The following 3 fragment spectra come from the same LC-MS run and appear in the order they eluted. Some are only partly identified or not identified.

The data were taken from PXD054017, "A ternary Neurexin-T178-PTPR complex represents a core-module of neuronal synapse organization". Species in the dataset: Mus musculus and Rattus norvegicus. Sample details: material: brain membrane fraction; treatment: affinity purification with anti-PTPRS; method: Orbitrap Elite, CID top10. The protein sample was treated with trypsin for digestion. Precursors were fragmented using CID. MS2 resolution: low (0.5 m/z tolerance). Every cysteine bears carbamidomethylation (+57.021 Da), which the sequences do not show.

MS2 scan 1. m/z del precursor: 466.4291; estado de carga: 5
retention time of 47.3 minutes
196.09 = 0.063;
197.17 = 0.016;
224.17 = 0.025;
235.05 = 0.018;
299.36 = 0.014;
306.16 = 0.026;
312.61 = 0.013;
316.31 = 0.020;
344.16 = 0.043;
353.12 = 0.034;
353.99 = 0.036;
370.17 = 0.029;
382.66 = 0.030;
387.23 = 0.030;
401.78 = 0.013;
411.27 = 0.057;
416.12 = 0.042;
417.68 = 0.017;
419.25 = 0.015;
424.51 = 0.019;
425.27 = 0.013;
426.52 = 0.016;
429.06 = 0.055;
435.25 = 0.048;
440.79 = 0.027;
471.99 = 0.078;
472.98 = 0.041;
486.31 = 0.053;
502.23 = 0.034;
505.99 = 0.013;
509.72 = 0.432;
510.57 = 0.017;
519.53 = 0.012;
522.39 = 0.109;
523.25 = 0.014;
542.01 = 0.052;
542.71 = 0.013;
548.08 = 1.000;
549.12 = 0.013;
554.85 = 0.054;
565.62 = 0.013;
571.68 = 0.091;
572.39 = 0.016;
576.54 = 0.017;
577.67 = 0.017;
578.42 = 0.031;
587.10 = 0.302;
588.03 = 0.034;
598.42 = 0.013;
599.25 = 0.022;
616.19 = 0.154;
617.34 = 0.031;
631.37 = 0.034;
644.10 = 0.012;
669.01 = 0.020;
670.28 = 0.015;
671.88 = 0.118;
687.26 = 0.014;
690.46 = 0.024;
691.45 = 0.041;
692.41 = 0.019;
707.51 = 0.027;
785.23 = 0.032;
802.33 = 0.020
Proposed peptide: CLLN[Deamidated]NADLAPHHPKDPVEMR
P(correct): 75%
Alternative assignments: CLLNN[Deamidated]ADLAPHHPKDPVEMR (20%)
Localization is not certain.
Interpreted peaks for the leading candidate: y2+ +MR 306.16, y3+ +E 435.25, y5+ +PV 631.37, y11++ 671.88, y12++ +A 707.51, y13+++ +L 509.72, y14+++ +D 548.08, y15+++ +A 571.68, b3+ +CLL 387.23, b4+ +N[Deamidated] 502.23, b5+ +N 616.19, b14-H2O+++ 522.39, b5+ isotope 617.34

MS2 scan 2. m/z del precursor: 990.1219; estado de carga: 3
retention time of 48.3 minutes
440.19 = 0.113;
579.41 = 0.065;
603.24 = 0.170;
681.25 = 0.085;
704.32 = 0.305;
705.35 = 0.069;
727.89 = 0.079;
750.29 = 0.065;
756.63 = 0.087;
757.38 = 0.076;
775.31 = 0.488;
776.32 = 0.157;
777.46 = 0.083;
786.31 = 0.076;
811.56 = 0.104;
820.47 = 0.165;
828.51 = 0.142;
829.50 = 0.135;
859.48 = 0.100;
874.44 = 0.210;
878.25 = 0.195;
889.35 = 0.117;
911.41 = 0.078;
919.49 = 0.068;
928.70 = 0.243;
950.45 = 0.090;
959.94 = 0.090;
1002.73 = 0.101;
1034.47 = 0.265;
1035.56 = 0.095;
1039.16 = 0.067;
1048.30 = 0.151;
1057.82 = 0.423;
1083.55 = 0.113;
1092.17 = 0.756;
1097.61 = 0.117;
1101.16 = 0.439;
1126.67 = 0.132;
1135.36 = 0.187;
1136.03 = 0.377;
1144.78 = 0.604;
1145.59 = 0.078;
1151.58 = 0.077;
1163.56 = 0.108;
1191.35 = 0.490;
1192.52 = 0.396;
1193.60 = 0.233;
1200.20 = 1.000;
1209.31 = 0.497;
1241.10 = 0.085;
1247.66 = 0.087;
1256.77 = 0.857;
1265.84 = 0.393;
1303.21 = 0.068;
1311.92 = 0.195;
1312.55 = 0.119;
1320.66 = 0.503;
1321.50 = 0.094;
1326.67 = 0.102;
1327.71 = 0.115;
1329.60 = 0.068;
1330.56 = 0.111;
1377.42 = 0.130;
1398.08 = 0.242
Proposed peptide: unknown

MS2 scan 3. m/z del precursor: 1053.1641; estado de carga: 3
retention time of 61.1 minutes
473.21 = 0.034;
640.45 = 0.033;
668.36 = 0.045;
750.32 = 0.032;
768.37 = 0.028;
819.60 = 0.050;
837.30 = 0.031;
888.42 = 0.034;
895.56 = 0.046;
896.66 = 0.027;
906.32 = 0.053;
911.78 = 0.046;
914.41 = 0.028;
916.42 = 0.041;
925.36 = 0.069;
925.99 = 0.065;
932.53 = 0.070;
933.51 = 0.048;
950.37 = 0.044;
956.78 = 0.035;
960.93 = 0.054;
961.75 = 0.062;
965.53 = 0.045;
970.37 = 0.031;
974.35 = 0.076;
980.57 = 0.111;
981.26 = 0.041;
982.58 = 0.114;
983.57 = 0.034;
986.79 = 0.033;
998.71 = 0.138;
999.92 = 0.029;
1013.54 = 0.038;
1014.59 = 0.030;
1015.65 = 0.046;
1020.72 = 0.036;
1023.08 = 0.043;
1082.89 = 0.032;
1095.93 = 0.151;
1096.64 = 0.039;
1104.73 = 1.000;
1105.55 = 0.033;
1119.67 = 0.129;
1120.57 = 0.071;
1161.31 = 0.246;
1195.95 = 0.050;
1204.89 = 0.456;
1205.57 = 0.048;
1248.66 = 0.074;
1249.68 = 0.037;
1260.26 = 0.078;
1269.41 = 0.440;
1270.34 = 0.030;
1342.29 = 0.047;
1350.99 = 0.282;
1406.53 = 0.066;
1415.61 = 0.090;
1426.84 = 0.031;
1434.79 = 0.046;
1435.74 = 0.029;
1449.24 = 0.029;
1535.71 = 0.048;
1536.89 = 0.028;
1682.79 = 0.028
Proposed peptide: LSQEYESIDPGQQFTWEHSNLE[Dehydrated]ANKPK
P(correct): 65%
Alternative assignments: LSQEYESIDPGQQFTWEHS[Dehydrated]NLEANKPK (10%)
Localization is not certain.
Interpreted peaks for the leading candidate: y6+ 668.36, y8+ +NL 895.56, y9+ +S 982.58, y10+ +H 1119.67, y11+ +E 1248.66, y12+ +W 1434.79, y13+ +T 1535.71, y14+ +F 1682.79, y17++ +GQQ 998.71, y19++ +DP 1104.73, y20++ +I 1161.31, y21++ +S 1204.89, y22++ +E 1269.41, y23++ +Y 1350.99, y24++ +E 1415.61, b6+ 750.32, b7+ +S 837.30, b8+ +I 950.37, y9-NH3+ 965.53, y25-H2O+++ 980.57, b8-H2O+ 932.53, y19-H2O++ or y19-NH3++ 1095.93, y8+ isotope 896.66, y9+ isotope 983.57, y10+ isotope 1120.57, y11+ isotope 1249.68, y12+ isotope 1435.74, y13+ isotope 1536.89